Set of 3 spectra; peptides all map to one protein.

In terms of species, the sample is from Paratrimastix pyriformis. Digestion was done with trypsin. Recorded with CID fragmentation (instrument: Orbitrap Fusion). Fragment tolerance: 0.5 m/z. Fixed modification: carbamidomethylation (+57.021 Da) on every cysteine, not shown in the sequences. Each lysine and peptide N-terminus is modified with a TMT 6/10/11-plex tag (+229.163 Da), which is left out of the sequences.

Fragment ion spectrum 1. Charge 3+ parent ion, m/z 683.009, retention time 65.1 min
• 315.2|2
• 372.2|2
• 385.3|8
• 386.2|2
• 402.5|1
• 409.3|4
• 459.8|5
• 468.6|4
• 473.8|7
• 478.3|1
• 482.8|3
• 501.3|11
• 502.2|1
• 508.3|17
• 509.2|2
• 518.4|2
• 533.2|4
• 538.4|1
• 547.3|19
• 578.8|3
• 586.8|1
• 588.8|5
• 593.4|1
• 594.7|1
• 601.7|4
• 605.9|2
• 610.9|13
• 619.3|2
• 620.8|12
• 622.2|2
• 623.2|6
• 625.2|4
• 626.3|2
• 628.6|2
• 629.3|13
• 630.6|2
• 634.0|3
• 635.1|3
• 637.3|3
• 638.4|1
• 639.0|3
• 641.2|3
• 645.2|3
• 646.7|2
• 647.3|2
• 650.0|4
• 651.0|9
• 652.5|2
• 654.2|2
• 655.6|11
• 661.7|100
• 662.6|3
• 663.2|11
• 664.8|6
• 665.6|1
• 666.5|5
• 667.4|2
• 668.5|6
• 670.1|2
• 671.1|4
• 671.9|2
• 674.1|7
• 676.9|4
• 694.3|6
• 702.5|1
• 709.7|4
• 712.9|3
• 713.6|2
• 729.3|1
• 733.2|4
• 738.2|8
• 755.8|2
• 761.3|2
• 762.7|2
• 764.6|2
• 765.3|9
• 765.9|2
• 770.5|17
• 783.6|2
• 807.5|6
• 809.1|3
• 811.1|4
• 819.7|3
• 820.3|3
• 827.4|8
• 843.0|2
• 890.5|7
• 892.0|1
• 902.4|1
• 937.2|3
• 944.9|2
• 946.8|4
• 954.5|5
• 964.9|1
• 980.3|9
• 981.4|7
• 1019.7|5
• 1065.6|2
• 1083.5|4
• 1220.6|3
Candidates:
1. AAEQPTHEM[Oxidation]LADVYAR, 0.99
Peak identities: 409.3 -> y3, 501.3 -> b3, 502.2 -> b3 M+1, 508.3 -> y4, 509.2 -> y4 M+1, 547.3 -> b8^2, 610.9 -> y10^2, 620.8 -> b9^2, 623.2 -> y5, 629.3 -> b4, 661.7 -> y11^2, 694.3 -> y6, 712.9 -> b11^2, 765.3 -> y13-17^2 or y13-18^2, 770.5 -> b12^2, 807.5 -> y7, 827.4 -> b6, 954.5 -> y8, 1083.5 -> y9, 1220.6 -> y10

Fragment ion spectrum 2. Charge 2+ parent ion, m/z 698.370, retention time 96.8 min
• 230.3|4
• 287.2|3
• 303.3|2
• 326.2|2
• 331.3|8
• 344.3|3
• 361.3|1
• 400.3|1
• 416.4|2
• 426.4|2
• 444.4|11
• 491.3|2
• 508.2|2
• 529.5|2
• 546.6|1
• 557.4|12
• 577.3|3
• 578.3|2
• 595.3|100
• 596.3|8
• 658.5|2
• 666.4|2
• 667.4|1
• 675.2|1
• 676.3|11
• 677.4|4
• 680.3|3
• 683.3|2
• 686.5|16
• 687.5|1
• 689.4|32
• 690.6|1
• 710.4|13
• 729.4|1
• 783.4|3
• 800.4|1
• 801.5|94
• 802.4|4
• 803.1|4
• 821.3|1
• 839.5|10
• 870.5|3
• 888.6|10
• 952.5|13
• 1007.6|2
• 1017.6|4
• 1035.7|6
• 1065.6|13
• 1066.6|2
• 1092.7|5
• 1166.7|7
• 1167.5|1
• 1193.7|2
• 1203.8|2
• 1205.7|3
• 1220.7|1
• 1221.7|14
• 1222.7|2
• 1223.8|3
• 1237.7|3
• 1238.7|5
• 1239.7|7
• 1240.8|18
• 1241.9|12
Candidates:
1. TLLEDSFGER, 0.99
Peak identities: 287.2 -> y2-17, 303.3 -> a1, 331.3 -> b1, 344.3 -> y3-17, 361.3 -> y3, 416.4 -> a2, 444.4 -> b2, 508.2 -> y4, 529.5 -> a3, 557.4 -> b3, 577.3 -> y5-18, 595.3 -> y5, 596.3 -> y5 M+1, 658.5 -> a4, 686.5 -> b4, 687.5 -> b4 M+1, 689.4 -> parent-18^2, 710.4 -> y6, 801.5 -> b5, 802.4 -> b5 M+1, 839.5 -> y7, 870.5 -> b6-18, 888.6 -> b6, 952.5 -> y8, 1017.6 -> b7-18, 1035.7 -> b7, 1065.6 -> y9, 1066.6 -> y9 M+1, 1092.7 -> b8, 1221.7 -> b9, 1222.7 -> b9 M+1

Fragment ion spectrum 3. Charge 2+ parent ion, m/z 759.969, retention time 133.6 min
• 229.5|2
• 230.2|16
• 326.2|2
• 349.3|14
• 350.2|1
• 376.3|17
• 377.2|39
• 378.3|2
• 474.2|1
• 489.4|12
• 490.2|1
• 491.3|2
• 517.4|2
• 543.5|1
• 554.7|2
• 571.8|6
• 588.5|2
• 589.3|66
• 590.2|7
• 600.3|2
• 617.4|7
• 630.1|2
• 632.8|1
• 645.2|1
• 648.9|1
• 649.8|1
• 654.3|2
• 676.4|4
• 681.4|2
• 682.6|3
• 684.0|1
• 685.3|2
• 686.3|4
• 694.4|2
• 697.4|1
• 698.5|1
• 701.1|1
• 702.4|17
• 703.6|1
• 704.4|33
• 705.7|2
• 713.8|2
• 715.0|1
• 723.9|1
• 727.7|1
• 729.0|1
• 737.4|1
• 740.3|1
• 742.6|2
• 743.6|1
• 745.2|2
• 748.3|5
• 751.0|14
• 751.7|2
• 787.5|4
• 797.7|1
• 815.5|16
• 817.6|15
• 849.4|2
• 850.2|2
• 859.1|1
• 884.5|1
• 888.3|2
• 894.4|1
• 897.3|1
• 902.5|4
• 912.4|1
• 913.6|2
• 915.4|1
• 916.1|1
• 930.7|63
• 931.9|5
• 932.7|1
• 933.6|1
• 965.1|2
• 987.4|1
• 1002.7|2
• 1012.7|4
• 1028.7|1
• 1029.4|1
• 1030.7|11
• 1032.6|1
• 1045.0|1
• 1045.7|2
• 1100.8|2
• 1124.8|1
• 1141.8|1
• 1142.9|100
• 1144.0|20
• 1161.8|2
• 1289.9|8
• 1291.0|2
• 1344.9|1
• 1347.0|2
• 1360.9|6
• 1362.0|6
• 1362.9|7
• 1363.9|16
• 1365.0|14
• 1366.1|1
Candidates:
1. FPDLISQIK, 0.99
Peak identities: 349.3 -> a1, 376.3 -> y1, 377.2 -> b1, 378.3 -> b1 M+1, 489.4 -> y2, 490.2 -> y2 M+1, 571.8 -> y8^2, 589.3 -> b3, 590.2 -> b3 M+1, 617.4 -> y3, 686.3 -> y4-18, 702.4 -> b4, 703.6 -> b4 M+1, 704.4 -> y4, 751.0 -> parent-18^2, 787.5 -> a5, 815.5 -> b5, 817.6 -> y5, 902.5 -> b6, 930.7 -> y6, 1012.7 -> b7-18, 1030.7 -> b7, 1045.7 -> y7, 1142.9 -> y8, 1144.0 -> y8 M+1

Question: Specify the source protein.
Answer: ABC transporter F family member 3 (PAPYR_3759, A0ABQ8UMK5).

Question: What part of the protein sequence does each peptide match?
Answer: TLLEDSFGER (29-38), AAEQPTHEMLADVYAR (317-332), FPDLISQIK (520-528).

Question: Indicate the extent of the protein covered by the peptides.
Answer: That is 35 of 754 residues, so 5%.